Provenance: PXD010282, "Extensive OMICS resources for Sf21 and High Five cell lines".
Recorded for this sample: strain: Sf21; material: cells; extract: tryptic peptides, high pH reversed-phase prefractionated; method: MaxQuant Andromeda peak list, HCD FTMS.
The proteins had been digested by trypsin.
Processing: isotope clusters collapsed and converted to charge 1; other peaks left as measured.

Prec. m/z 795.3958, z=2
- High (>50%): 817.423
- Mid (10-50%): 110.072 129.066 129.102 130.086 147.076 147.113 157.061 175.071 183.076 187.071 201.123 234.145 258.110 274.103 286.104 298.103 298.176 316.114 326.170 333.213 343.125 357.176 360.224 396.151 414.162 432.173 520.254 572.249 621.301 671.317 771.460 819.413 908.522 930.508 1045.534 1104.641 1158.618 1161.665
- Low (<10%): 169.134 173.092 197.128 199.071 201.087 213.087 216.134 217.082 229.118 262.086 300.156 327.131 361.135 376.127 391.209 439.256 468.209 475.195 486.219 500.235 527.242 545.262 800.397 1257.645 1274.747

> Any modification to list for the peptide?
Yes, the following: carbamidomethylation on C12.

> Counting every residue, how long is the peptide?
The peptide has 15 residues.

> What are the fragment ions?
- 129.066: int GA
- 129.102: y1-H2O
- 130.086: y1-NH3
- 147.076: a2
- 147.113: y1
- 157.061: b2-H2O
- 169.134: int PV-CO
- 175.071: b2
- 187.071: int EG
- 197.128: int PV
- 199.071: int SE-H2O
- 201.123: int VT
- 217.082: int SE
- 229.118: int LD
- 258.110: int EGA
- 262.086: int TC[+57.0215]
- 274.103: int SEG
- 286.104: b3-H2O
- 298.176: int PVT
- 300.156: int ALD
- 326.170: int DLP
- 343.125: b4-H2O
- 357.176: int GALD
- 360.224: y3
- 361.135: b4
- 376.127: int TC[+57.0215]N
- 414.162: b5-H2O
- 432.173: b5
- 439.256: int LDLP
- 475.195: int VTC[+57.0215]N
- 520.254: y4
- 527.242: b6-H2O
- 545.262: b6
- 572.249: int PVTC[+57.0215]N
- 621.301: y5
- 671.317: int PVTC[+57.0215]NV
- 800.397: y7-NH3
- 817.423: y7
- 930.508: y8
- 1045.534: y9
- 1158.618: y10

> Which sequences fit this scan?
SSEGALDLPVTC[+57.0215]NVK
Est. probability: 0.99

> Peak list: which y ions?
y1, y3, y4, y5, y7, y8, y9 and y10.

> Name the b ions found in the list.
b2, b4, b5 and b6.

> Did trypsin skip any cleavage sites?
Missed cleavages: none.

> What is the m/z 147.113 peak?
That peak, m/z 147.113, is y1: the last residue (K), charge 1+.